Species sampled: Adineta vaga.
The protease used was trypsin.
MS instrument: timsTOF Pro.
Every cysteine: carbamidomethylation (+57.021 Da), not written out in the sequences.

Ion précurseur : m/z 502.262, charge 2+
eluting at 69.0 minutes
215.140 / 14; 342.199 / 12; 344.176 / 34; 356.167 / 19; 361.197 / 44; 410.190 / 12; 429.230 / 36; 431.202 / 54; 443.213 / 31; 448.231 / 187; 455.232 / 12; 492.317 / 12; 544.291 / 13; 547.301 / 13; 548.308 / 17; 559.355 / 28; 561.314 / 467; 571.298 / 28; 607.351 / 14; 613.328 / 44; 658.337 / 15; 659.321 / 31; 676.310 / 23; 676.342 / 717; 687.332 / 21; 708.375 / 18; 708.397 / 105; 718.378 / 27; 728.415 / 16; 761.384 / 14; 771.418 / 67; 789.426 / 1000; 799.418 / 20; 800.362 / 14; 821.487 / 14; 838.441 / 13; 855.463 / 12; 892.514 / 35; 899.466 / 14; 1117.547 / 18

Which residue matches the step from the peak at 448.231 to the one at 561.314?
The separation is 113.083, consistent with leucine or isoleucine (L/I) at residue mass 113.084.

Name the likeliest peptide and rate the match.
1. DVLDLSWR - high, 99%

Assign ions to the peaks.
361.197 -> y2 +WR, 448.231 -> y3 +S, 561.314 -> y4 +L, 676.342 -> y5 +D, 789.426 -> y6 +L, 443.213 -> b4, 344.176 -> y2-NH3, 431.202 -> y3-NH3, 544.291 -> y4-NH3, 658.337 -> y5-H2O, 659.321 -> y5-NH3, 771.418 -> y6-H2O

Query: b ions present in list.
b4.

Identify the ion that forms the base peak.
m/z 789.426, ion y6, the last 6 residues (LDLSWR), charge 1+.